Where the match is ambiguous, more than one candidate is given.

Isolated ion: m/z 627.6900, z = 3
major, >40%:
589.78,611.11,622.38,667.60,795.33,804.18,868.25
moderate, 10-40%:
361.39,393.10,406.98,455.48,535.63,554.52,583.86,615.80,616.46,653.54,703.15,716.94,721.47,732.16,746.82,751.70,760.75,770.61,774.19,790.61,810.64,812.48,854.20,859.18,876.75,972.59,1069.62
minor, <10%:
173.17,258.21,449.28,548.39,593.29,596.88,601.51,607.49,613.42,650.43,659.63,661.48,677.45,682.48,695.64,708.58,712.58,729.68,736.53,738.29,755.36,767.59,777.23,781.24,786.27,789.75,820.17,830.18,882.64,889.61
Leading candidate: DARREALPPTIIVSSQK
Match confidence: confident, 99%
Chemical formula: C81H141N25O26
Calculated monoisotopic mass: 1880.0480 Da
Mass error: +0.1 ppm
Explained intensity: 50%
Organism: Pogona vitticeps
Stretches of unproven order: A2-L7, P9-T10
Peak annotations:
449.28 → y4
548.39 → y5
661.48 → y6
972.59 → y9
1069.62 → y10
535.63 → y10(2+)
589.78 → y16(3+)
812.48 → b7
406.98 → b7(2+)
455.48 → b8(2+)
554.52 → b10(2+)
611.11 → b11(2+)
667.60 → b12(2+)
716.94 → b13(2+)
760.75 → b14(2+)
804.18 → b15(2+)
868.25 → b16(2+)
258.21 → y2-NH3
682.48 → b6-NH3
859.18 → b16-H2O(2+)

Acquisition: Species sampled: Pogona vitticeps. Proteolytic enzyme: trypsin. The measurements were made on Orbitrap Fusion Lumos. The fragment scans are low resolution (about ±0.5 m/z).